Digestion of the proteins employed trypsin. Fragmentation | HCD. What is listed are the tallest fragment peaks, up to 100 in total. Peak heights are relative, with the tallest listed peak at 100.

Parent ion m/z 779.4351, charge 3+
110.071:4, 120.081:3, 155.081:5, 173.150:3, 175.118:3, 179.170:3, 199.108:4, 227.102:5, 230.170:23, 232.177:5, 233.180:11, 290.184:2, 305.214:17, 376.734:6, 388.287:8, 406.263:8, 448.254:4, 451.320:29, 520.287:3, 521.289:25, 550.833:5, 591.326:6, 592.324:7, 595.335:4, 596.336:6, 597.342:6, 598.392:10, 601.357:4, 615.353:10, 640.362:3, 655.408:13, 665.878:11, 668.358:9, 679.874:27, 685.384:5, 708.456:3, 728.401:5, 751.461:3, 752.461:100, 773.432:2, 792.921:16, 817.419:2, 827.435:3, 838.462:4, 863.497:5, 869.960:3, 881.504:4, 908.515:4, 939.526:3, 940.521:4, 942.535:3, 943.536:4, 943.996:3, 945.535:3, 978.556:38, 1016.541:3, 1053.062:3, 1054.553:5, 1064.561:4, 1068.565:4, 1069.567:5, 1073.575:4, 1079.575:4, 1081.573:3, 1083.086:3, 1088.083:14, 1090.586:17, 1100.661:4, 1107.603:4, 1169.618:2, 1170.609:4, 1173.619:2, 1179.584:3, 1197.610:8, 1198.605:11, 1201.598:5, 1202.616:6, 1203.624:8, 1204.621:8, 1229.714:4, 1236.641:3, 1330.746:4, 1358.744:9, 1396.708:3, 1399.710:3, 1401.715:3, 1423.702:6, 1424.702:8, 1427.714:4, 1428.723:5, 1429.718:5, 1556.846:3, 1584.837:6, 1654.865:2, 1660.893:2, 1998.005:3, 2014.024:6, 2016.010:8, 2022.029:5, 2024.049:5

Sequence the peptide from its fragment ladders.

Given a precursor m/z of 779.4351 and a charge of 3+, the neutral mass equals 2335.283 Da.

y series from the C-terminal end, starting value H2O + H+ (19.018):
y1 451.320: +432.302 = K(+304.21)
y2 598.392: +147.072 = F
y3 655.408: +57.016 = G
y4 752.461: +97.053 = P
y5 881.504: +129.043 = E
y6 978.556: +97.052 = P
y7 1107.603: +129.047 = E
y8 1236.641: +129.038 = E
Going from the last y ion to the whole peptide (MH+): 1099.65 = a gap (residues unknown)

In the b series, reading runs from the N-terminus and begins at a proton (1.007):
b1 406.263: +405.256 = T with the terminal +304.21
b2 521.289: +115.026 = D
b3 668.358: +147.069 = F
b4 1100.661: +432.303 = K(+304.21)
b6 1358.744: +258.083 = possibly E + E
b8 1584.837: +226.093 = tentatively E + P, order unknown

For the matched peptide, (tmtpro)-TDFK(tmtpro)EEPEPGFK(tmtpro), the calculated mass is 2335.288 Da.

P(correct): 99%
Ion assignments: {"451.320": "y1", "598.392": "y2", "655.408": "y3", "752.461": "y4", "376.734": "y4^2", "881.504": "y5", "978.556": "y6", "1107.603": "y7", "1236.641": "y8", "908.515": "y10^2", "406.263": "b1", "521.289": "b2", "668.358": "b3", "1100.661": "b4", "550.833": "b4^2", "615.353": "b5^2", "1358.744": "b6", "679.874": "b6^2", "728.401": "b7^2", "1584.837": "b8", "792.921": "b8^2", "869.960": "b10^2", "863.497": "y5-H2O", "640.362": "a3", "1330.746": "a6", "1556.846": "a8", "773.432": "precursor-H2O^3", "155.081": "internal PG", "199.108": "internal EP-CO", "227.102": "internal EP", "838.462": "internal FK(tmtpro)EE", "120.081": "Imm-F", "305.214": "intact tag"}